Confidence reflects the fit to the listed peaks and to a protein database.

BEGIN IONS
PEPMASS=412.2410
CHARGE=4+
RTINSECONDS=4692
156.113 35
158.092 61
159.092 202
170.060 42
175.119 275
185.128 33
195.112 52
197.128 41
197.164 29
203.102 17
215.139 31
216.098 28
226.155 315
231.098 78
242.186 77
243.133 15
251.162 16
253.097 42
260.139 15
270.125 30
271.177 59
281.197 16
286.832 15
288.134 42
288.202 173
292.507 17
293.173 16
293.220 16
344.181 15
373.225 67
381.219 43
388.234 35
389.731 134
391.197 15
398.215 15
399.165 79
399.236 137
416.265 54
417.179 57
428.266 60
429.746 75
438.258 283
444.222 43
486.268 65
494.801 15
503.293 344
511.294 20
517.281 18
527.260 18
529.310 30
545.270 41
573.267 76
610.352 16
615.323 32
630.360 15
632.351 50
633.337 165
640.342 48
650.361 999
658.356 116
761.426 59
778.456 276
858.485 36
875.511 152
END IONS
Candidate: LKWTELPKFSQLR
Estimated confidence: 99%
Also possible: none close
Modifications: none; Calculated monoisotopic mass: 1644.9352 Da; Mass error: -0.2 ppm; Explained intensity: 88%; Bonds covered: 11 of 12; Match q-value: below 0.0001; Precursor neutral mass: 1644.935 Da
Peaks accounted for: y1 (175.119), y2 (288.202), y3 (416.265), y4 (503.293), y5 (650.361), y6 (778.456), y6^2 (389.731), y7 (875.511), y7^2 (438.258), y7^3 (292.507), y8^2 (494.801), b2 (242.186), b3 (428.266), b4 (529.310), b5 (658.356), y1-NH3 (158.092), y2-NH3 (271.177), y3-NH3 (399.236), y4-NH3 (486.268), y5-H2O (632.351), y5-NH3 (633.337), y6-NH3 (761.426), y6-NH3^2 (381.219), y7-NH3 (858.485), y7-NH3^2 (429.746), b5-H2O (640.342), a5 (630.360), int TE-CO (203.102), int EL-CO (215.139), int SQ (216.098), int PK (226.155), int TE (231.098), int EL (243.133), int WT-CO (260.139), int WT-H2O (270.125), int WT (288.134), int TEL (344.181), int PKF (373.225), int WTE-H2O (399.165), int WTE (417.179), int KWTE (545.270), imm(W) (159.092)

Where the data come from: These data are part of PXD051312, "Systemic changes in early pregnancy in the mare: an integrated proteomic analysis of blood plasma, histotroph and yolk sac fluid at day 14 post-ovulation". Sample from Equus caballus. Protein digestion was performed with trypsin. Peptides were fragmented with HCD.